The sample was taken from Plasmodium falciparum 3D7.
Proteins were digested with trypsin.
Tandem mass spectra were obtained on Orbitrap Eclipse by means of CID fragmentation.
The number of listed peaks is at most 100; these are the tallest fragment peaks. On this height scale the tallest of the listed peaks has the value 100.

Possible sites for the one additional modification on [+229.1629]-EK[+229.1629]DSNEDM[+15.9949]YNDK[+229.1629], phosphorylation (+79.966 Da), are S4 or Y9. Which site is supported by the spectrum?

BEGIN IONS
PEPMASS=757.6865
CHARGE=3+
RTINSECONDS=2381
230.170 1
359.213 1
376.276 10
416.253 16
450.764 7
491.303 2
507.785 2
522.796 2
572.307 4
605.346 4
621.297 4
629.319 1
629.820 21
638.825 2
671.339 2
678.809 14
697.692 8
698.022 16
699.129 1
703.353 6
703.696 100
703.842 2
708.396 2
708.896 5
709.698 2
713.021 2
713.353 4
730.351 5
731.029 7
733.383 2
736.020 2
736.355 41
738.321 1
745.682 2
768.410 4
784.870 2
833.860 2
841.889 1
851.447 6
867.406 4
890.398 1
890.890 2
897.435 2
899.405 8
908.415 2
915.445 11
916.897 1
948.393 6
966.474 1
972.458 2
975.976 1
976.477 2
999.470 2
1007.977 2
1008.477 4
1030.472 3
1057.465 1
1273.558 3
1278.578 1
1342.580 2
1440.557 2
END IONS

Position of the modification: S4. Written out: [+229.1629]-EK[+229.1629]DS[+79.9663]NEDM[+15.9949]YNDK[+229.1629]. The modification must be on S4, not on Y9, to fit b7++ at 678.809, y4 at 768.410 and y5 at 915.445.

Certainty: 99%
Ions assigned:
* 736.355 = p-CH4SO+++
* 629.820 = b7-H3PO4++
* 416.253 = b3++
* 678.809 = b7++
* 915.445 = y5
* 376.276 = y1
* 899.405 = b11-H3PO4++
* 450.764 = b4-H3PO4++
* 948.393 = b11++
* 851.447 = y5-CH4SO
* 768.410 = y4
* 605.346 = y3
* 621.297 = b6++
* 572.307 = b6-H3PO4++
* 1030.472 = y6
* 1273.558 = y8
* 1440.557 = y9
* 1342.580 = y9-H3PO4
* 491.303 = y2
* 507.785 = b5-H3PO4++
* 897.435 = y5-H2O
* 784.870 = b9-H3PO4++
* 833.860 = b9++
* 230.170 = whole tag
* 841.889 = b10-H3PO4++
* 966.474 = y6-CH4SO
* 359.213 = b1